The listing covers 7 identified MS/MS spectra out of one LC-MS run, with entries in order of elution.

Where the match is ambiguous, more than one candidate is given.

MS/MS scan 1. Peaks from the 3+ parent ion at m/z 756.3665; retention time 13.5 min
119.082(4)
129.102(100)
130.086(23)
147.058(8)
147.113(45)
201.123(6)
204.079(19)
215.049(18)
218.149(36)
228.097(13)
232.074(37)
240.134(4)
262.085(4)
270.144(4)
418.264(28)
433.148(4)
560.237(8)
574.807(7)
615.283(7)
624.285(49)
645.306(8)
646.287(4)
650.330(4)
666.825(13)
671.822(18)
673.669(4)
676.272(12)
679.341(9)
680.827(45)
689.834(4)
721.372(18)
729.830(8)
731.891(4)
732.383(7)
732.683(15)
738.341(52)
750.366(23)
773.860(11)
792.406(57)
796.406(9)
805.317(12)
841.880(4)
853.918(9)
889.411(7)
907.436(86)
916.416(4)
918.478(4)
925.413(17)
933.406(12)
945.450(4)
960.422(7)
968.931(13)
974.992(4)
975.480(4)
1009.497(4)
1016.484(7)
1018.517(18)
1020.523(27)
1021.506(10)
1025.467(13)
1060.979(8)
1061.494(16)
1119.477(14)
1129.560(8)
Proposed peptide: AC[Carbamidomethyl]SNKDEKGEKIN[Deamidated]ASTDSLAK [0.99]
Peak assignments: 147.113 y1, 218.149 y2, 418.264 y4, 721.372 y7, 792.406 y8, 907.436 y9, 1020.523 y10, 574.807 y11++, 731.891 y14++, 796.406 y15++, 853.918 y16++, 974.992 y18++, 650.330 y18+++, 1018.517 y19++, 679.341 y19+++, 732.683 y20+++, 232.074 b2, 433.148 b4, 676.272 b6, 805.317 b7, 933.406 b8, 1119.477 b10, 560.237 b10++, 624.285 b11++, 680.827 b12++, 738.341 b13++, 773.860 b14++, 925.413 b17++, 968.931 b18++, 1025.467 b19++, 1060.979 b20++, 129.102 y1-H2O, 130.086 y1-NH3, 201.123 y2-NH3, 889.411 y9-H2O, 1009.497 y19-H2O++, 615.283 b11-H2O++, 671.822 b12-H2O++, 729.830 b13-NH3++, 916.416 b17-H2O++, 960.422 b18-NH3++, 204.079 a2, 750.366 precursor-H2O+++

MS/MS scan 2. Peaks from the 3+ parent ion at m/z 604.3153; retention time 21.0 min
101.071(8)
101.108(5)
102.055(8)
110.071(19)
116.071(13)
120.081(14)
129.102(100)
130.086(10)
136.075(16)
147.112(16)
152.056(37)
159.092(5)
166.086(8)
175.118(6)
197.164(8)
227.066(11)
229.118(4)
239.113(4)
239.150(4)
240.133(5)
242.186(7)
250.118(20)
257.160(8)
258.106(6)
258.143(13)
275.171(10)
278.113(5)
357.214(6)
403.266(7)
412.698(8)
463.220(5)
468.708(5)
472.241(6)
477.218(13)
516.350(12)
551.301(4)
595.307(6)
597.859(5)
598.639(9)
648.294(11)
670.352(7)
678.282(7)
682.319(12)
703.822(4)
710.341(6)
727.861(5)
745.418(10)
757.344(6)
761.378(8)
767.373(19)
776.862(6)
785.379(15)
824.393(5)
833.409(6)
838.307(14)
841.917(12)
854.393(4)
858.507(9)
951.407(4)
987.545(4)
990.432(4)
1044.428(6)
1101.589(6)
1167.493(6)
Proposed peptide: KLN[Deamidated]DTHNELNDIKQK [0.99]
Peak assignments: 147.112 y1, 275.171 y2, 403.266 y3, 516.350 y4, 745.418 y6, 858.507 y7, 987.545 y8, 1101.589 y9, 551.301 y9++, 670.352 y11++, 727.861 y12++, 785.379 y13++, 841.917 y14++, 242.186 b2, 357.214 b3, 472.241 b4, 710.341 b6, 824.393 b7, 412.698 b7++, 477.218 b8++, 648.294 b11++, 129.102 y1-H2O, 130.086 y1-NH3, 257.160 y2-H2O, 258.143 y2-NH3, 776.862 y13-NH3++, 833.409 y14-NH3++, 468.708 b8-NH3++, 101.108 a1, 598.639 precursor-NH3+++, 101.071 imm(Q), 102.055 imm(E), 110.071 imm(H)

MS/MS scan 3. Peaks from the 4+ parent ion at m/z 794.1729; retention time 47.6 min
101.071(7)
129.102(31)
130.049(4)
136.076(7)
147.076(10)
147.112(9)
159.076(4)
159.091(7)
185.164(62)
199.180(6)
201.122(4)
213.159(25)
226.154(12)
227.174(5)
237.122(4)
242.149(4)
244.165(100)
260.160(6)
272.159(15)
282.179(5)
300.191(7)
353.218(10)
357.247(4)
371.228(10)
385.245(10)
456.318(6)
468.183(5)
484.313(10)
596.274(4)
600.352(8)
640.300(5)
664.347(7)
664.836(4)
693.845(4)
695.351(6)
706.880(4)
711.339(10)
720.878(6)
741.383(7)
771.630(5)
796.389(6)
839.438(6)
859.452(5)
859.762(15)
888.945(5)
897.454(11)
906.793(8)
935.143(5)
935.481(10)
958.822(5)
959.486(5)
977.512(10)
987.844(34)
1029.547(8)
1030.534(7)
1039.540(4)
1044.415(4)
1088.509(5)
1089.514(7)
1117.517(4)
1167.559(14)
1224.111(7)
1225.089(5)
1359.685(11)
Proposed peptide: LVSALIGEEKETKSQSLSYASLKAGSHDPK [0.90]
Peak assignments: 147.112 y1, 244.165 y2, 640.300 y6, 711.339 y7, 839.438 y8, 1039.540 y10, 859.762 y24+++, 897.454 y25+++, 935.143 y26+++, 958.822 y27+++, 987.844 y28+++, 213.159 b2, 300.191 b3, 371.228 b4, 484.313 b5, 741.383 b21+++, 977.512 b28+++, 129.102 y1-H2O, 226.154 y2-H2O, 935.481 y9-NH3, 282.179 b3-H2O, 353.218 b4-H2O, 185.164 a2, 456.318 a5, 159.076 internal-SA, 199.180 internal-LI-CO, 201.122 internal-SL, 227.174 internal-LI, 272.159 internal-SAL, 385.245 internal-SALI, 101.071 imm(Q), 136.076 imm(Y)

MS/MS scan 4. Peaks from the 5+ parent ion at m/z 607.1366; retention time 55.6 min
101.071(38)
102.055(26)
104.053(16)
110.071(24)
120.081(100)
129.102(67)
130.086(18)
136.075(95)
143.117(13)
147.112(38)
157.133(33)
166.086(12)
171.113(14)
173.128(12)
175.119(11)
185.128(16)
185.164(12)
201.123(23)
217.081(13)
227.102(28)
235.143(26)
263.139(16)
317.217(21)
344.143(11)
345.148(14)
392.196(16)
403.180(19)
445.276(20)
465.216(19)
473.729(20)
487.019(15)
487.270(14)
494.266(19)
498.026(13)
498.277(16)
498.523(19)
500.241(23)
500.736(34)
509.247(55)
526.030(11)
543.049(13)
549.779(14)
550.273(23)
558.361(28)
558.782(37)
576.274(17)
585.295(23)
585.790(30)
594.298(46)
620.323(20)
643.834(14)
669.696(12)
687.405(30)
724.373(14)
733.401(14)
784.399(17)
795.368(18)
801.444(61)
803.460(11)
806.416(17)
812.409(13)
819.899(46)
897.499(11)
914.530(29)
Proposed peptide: QPRTHYYAVAVVKKGGSFQLNELQGLK [0.99]
Peak assignments: 147.112 y1, 317.217 y3, 445.276 y4, 558.361 y5, 687.405 y6, 801.444 y7, 914.530 y8, 620.323 b5, 392.196 b6++, 473.729 b7++, 509.247 b8++, 558.782 b9++, 594.298 b10++, 643.834 b11++, 129.102 y1-H2O, 130.086 y1-NH3, 897.499 y8-NH3, 465.216 b7-NH3++, 500.241 b8-H2O++, 500.736 b8-NH3++, 549.779 b9-H2O++, 550.273 b9-NH3++, 585.295 b10-H2O++, 585.790 b10-NH3++, 101.071 a1, 143.117 internal-AV-CO, 171.113 internal-AV, 102.055 imm(E), 110.071 imm(H), 120.081 imm(F), 136.075 imm(Y)

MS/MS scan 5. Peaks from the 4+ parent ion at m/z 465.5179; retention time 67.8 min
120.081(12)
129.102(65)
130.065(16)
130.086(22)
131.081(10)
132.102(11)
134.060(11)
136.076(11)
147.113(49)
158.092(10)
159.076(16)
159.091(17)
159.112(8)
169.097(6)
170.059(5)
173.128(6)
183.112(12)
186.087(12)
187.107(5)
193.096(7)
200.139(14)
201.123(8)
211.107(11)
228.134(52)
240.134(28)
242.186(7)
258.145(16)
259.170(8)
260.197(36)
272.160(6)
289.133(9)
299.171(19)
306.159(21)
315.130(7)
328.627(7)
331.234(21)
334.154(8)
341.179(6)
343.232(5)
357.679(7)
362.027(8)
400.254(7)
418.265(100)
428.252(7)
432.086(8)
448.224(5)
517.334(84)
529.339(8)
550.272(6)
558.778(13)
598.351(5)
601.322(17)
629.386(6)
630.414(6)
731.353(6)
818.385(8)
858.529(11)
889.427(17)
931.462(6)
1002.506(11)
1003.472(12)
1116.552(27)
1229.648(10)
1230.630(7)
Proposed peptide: INASTDSLAKDLIVSALK [0.99]
Peak assignments: 147.113 y1, 260.197 y2, 331.234 y3, 418.265 y4, 517.334 y5, 259.170 y5++, 630.414 y6, 858.529 y8, 529.339 y10++, 629.386 y12++, 228.134 b2, 299.171 b3, 1116.552 b11, 558.778 b11++, 129.102 y1-H2O, 130.086 y1-NH3, 242.186 y2-H2O, 400.254 y4-H2O, 201.123 y4-NH3++, 211.107 b2-NH3, 200.139 a2, 131.081 internal-AS-CO, 158.092 internal-NA-CO, 159.076 internal-AS, 159.112 internal-VS-CO, 169.097 internal-VS-H2O, 186.087 internal-NA, 187.107 internal-VS, 240.134 internal-VSA-H2O, 258.145 internal-VSA, 272.160 internal-SLA, 428.252 internal-LAKD

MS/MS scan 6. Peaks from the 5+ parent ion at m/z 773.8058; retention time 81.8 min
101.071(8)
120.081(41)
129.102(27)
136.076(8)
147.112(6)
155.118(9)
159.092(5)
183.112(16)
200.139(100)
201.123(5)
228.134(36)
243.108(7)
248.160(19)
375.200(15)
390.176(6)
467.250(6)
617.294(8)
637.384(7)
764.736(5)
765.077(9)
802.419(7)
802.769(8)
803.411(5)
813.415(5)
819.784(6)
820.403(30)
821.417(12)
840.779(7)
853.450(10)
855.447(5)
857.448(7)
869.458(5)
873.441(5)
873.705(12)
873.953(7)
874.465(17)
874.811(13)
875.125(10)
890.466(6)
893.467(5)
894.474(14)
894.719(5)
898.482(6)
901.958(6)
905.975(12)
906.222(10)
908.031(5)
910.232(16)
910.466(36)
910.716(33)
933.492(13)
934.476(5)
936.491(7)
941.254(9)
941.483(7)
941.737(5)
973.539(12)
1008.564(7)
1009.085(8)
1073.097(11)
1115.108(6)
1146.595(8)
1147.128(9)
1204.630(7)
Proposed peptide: NLFNQWKQNATDIM[Oxidation]EAMLKRLVSALIGEEKETK [0.85]
Peak assignments: 147.112 y1, 248.160 y2, 820.403 y7, 933.492 y8, 467.250 y8++, 1204.630 y11, 1008.564 y18++, 1073.097 y19++, 764.736 y20+++, 840.779 y22+++, 874.465 y23+++, 228.134 b2, 375.200 b3, 617.294 b5, 129.102 y1-H2O, 200.139 a2, 243.108 internal-NQ, 390.176 internal-FNQ, 101.071 imm(Q), 120.081 imm(F), 159.092 imm(W), 765.077 y20+++ M+1

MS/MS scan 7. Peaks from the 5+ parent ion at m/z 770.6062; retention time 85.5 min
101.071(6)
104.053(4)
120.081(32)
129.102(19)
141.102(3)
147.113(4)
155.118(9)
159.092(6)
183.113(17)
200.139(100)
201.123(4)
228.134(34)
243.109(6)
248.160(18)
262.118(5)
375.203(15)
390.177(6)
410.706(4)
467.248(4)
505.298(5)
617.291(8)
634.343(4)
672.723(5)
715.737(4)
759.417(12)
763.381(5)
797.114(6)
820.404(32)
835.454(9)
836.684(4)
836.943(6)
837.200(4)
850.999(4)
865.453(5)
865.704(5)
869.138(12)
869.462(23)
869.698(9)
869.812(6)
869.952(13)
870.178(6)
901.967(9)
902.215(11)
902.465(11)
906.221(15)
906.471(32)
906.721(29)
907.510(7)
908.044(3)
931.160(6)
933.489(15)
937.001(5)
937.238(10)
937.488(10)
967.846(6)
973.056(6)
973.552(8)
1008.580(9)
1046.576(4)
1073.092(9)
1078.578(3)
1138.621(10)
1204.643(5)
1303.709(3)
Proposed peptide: NLFNQWKQNATDIMEAMLKRLVSALIGEEKETK [0.99]
Peak assignments: 147.113 y1, 248.160 y2, 505.298 y4, 634.343 y5, 763.381 y6, 820.404 y7, 410.706 y7++, 933.489 y8, 467.248 y8++, 1046.576 y9, 1204.643 y11, 1303.709 y12, 850.999 y15++, 973.056 y17++, 1008.580 y18++, 672.723 y18+++, 1073.092 y19++, 715.737 y19+++, 1138.621 y20++, 759.417 y20+++, 797.114 y21+++, 835.454 y22+++, 869.138 y23+++, 228.134 b2, 375.203 b3, 129.102 y1-H2O, 200.139 a2, 243.109 internal-NQ, 262.118 internal-FN, 390.177 internal-FNQ, 101.071 imm(Q), 104.053 imm(M), 120.081 imm(F), 159.092 imm(W), 973.552 y17++ M+1

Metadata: Species: Homo sapiens. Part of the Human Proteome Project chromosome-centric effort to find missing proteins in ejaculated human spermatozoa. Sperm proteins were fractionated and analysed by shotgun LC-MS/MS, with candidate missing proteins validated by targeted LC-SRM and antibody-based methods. Sample details: material: ejaculated spermatozoa. Proteolysis: trypsin. The fragmentation method was HCD.